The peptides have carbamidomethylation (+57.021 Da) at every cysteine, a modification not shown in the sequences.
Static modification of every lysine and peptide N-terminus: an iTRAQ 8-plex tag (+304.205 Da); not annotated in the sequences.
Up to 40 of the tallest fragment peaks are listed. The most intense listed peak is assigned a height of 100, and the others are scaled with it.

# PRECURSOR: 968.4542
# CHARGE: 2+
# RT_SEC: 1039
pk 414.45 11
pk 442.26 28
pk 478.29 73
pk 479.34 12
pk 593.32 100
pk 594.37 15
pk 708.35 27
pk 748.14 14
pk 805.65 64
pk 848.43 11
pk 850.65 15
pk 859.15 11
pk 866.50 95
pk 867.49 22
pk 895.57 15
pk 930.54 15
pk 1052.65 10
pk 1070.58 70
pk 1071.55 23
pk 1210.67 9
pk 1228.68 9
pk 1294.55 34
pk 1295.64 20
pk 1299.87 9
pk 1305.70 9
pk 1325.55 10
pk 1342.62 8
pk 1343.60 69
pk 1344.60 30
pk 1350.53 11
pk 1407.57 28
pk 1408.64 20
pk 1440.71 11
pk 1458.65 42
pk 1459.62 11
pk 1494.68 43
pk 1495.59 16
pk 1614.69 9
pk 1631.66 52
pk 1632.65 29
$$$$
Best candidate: HSGPNSADSAN[+0.9840]DGFVR
ID confidence: confident
Alternative assignments: none found
Elemental formula: C73[13C]7H122N25[15N]O30
Monoisotopic mass: 1934.9025 Da
Precursor error: -4.5 ppm
Protein: Heterogeneous nuclear ribonucleoprotein F (Hnrnpf, Q794E4)
Protein positions: 99-114
Neutral mass: 1934.894 Da
Order not shown by the fragments: P4-D8, S9-A10, G13-R16
Ions assigned: 442.26 b1; 478.29 y4; 479.34 y4+i; 593.32 y5; 594.37 y5+i; 708.35 y6; 748.14 y15^2; 848.43 y8-H2O; 866.50 y8; 1052.65 y10 or b8-H2O; 1070.58 b8; 1071.55 b8+i; 1210.67 b10-H2O; 1228.68 b10; 1325.55 b11-H2O; 1343.60 b11; 1344.60 b11+i; 1350.53 y13; 1407.57 y14; 1408.64 y14+i; 1440.71 b12-H2O; 1458.65 b12; 1459.62 b12+i; 1494.68 y15; 1495.59 y15+i

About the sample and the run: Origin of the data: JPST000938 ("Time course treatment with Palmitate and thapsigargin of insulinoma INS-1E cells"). The biological material was derived from Rattus rattus. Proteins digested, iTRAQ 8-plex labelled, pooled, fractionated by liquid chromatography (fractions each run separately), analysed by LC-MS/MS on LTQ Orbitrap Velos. Sample details: material: INS-1E insulinoma cells; strain: INS-1E. Proteolysis: trypsin. For these measurements the instrument was LTQ Orbitrap Velos and fragmentation was done by CID. Low-resolution MS/MS; allow 0.5 m/z on fragment masses.